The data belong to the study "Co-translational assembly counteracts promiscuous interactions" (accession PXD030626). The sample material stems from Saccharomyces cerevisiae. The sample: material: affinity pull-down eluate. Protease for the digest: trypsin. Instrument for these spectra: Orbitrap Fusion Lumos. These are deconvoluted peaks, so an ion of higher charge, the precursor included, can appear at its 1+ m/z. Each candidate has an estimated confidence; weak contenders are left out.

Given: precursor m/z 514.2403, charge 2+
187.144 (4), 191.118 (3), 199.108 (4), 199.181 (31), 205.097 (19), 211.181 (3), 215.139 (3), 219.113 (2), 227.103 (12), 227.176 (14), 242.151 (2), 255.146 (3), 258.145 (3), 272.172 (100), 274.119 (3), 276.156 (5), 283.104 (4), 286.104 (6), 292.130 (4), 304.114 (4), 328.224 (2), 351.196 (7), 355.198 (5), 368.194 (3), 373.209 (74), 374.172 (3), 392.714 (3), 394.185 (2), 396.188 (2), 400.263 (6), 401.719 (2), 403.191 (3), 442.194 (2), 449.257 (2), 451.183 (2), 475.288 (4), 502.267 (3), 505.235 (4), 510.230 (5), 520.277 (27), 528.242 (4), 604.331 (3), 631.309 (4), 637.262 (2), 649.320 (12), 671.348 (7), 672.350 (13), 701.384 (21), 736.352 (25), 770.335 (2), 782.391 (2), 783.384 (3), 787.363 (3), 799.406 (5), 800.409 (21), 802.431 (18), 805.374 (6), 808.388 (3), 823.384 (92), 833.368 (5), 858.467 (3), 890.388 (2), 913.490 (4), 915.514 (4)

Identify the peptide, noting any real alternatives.
GFSSEFPEK, 0.99

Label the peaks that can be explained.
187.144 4 unassigned
191.118 3 unassigned
199.108 4 int PE-CO
199.181 31 unassigned
205.097 19 b2
211.181 3 unassigned
215.139 3 unassigned
219.113 2 unassigned
227.103 12 int PE
227.176 14 unassigned
242.151 2 unassigned
255.146 3 unassigned
258.145 3 y2-H2O
272.172 100 unassigned
274.119 3 b3-H2O
276.156 5 y2
283.104 4 unassigned
286.104 6 int SSE-H2O
292.130 4 b3
304.114 4 int SSE
328.224 2 unassigned
351.196 7 unassigned
355.198 5 y3-H2O
368.194 3 unassigned
373.209 74 y3
374.172 3 int EFP
392.714 3 unassigned
394.185 2 unassigned
396.188 2 unassigned
400.263 6 unassigned
401.719 2 unassigned
403.191 3 y7-H2O²⁺
442.194 2 unassigned
449.257 2 unassigned
451.183 2 int FSSE
475.288 4 unassigned
502.267 3 y4-H2O
505.235 4 precursor-H2O²⁺
510.230 5 unassigned
520.277 27 y4
528.242 4 unassigned
604.331 3 unassigned
631.309 4 y5-H2O
637.262 2 b6-H2O
649.320 12 y5
671.348 7 unassigned
672.350 13 unassigned
701.384 21 unassigned
736.352 25 y6
770.335 2 unassigned
782.391 2 unassigned
783.384 3 unassigned
787.363 3 unassigned
799.406 5 unassigned
800.409 21 unassigned
802.431 18 unassigned
805.374 6 y7-H2O
808.388 3 unassigned
823.384 92 y7
833.368 5 unassigned
858.467 3 unassigned
890.388 2 unassigned
913.490 4 unassigned
915.514 4 unassigned

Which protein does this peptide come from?
Periodic tryptophan protein 1 (PWP1, P21304), residues 11 to 19.

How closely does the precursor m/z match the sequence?
Against the calculated m/z of 514.2402, the error is +0.2 ppm.

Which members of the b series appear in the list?
b2 and b3.